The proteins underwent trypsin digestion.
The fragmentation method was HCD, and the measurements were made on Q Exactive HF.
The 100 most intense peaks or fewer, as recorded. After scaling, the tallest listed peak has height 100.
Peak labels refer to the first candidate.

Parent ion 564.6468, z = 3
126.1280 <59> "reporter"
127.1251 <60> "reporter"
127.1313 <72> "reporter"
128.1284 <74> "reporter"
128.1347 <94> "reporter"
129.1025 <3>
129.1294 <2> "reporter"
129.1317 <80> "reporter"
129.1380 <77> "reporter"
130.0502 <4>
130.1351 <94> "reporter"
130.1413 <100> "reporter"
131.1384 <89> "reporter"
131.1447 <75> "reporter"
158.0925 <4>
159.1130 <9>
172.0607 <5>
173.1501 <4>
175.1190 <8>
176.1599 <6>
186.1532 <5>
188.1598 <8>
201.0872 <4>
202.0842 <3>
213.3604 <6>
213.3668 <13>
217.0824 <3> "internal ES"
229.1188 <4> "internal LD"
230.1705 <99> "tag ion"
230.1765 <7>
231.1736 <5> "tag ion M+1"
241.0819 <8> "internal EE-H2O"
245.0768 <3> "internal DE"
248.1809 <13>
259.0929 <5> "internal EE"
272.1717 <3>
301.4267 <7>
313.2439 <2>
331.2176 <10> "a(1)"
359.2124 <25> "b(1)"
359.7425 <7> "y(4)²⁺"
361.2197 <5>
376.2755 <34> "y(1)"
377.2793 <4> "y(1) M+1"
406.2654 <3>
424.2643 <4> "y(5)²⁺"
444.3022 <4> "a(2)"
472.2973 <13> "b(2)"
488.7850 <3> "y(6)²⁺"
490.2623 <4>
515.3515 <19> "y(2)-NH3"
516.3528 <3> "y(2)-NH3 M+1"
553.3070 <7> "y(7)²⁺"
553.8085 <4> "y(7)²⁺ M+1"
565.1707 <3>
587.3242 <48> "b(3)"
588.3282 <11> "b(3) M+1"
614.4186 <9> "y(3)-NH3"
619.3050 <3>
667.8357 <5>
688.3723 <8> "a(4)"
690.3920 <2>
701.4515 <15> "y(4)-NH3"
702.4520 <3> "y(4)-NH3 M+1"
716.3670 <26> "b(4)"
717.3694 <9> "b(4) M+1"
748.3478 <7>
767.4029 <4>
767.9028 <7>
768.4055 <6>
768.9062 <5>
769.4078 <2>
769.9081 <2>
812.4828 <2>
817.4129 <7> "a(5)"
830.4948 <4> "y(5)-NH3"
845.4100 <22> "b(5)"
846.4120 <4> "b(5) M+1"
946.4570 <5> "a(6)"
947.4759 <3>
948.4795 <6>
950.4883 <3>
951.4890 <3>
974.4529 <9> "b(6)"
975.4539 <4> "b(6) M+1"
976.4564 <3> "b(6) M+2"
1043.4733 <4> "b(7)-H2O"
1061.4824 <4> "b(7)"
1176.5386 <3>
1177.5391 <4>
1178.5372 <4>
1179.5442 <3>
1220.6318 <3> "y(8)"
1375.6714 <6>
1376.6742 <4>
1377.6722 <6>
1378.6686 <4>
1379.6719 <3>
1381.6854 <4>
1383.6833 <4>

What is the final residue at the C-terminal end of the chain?
The residue is lysine (K).

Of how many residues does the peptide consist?
10 amino acid residues.

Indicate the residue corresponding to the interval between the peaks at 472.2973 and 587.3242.
The separation is 115.0269, consistent with aspartate (D) at residue mass 115.0269.

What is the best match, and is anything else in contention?
#1 (+229.16)-ELDEEESVRK(+229.16) (99%)

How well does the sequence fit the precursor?
Error in ppm: +2.5 (calculated m/z 564.6454).

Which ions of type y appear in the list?
y1, y4, y5, y6, y7 and y8.

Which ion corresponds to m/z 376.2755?
The peak at m/z 376.2755 is assigned to y(1), which represents the last residue (K), charge 1+.